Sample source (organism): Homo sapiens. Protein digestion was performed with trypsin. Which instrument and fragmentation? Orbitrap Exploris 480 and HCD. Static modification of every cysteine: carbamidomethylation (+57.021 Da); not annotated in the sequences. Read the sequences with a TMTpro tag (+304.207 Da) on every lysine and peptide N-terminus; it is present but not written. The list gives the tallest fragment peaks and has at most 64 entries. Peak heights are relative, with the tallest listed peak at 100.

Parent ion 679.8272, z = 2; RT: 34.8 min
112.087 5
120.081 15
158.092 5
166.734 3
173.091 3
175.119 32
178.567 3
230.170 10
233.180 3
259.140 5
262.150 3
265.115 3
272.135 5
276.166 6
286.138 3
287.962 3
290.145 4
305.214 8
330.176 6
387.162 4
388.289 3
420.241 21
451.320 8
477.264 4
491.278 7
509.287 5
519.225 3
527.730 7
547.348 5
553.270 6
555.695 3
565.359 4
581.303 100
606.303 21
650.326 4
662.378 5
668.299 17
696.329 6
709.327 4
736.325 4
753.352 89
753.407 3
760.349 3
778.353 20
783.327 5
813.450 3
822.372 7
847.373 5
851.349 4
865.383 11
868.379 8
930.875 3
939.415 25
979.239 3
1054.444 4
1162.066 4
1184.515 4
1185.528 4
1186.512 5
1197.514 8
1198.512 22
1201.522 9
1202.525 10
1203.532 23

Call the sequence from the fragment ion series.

The precursor has m/z 679.8272 and charge 2+, which gives a neutral mass of 1357.640 Da.

y series, reading in from the C-terminus, initial value water plus a proton (19.018):
y1 175.119: +156.101 = R
y2 276.166: +101.047 = T
y? 581.303: +305.137 = residues not identified by this step
y? 696.329: +115.026 = perhaps D
y? 753.352: +57.023 = G
y? 868.379: +115.027 = perhaps D
y? 939.415: +71.036 = A
Between the last y ion and the whole peptide (MH+): 419.23 = D with the terminal +304.21

b series (read from the N-terminus; start 1.007, a proton):
b1 420.241: +419.234 = D with the terminal +304.21
b2 491.278: +71.037 = A
b3 606.303: +115.025 = perhaps D
b5 778.353: +172.050 = possibly D + G (order not shown)
b6 865.383: +87.030 = S

Across the two ladders, b 865.383 to the complement of y 276.166: 218.11 = possibly A + F (order not shown)

From these steps alone: DA<115.025>G<115.026>S<218.11>TR.

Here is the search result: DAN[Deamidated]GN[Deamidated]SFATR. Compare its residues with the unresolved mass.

115.025: N[Deamidated], 115.027 by calculation
115.026: N[Deamidated], 115.027 by calculation
218.11: FA, 218.106 by calculation
The whole peptide comes to 1357.643 Da, against 1357.640 measured.

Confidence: 99%
Labelled peaks: 112.09 = imm. R-NH3; 120.08 = imm. F; 158.09 = y_1-NH3; 173.09 = internal AT; 175.12 = y_1; 259.14 = y_2-NH3; 276.17 = y_2; 305.21 = cleaved tag; 330.18 = y_3-NH3; 420.24 = b_1; 491.28 = b_2; 581.30 = y_5; 606.30 = b_3; 696.33 = y_6; 736.33 = y_7-NH3; 753.35 = y_7; 760.35 = b_5-H2O; 778.35 = b_5; 847.37 = b_6-H2O; 851.35 = y_8-NH3; 865.38 = b_6; 868.38 = y_8; 939.42 = y_9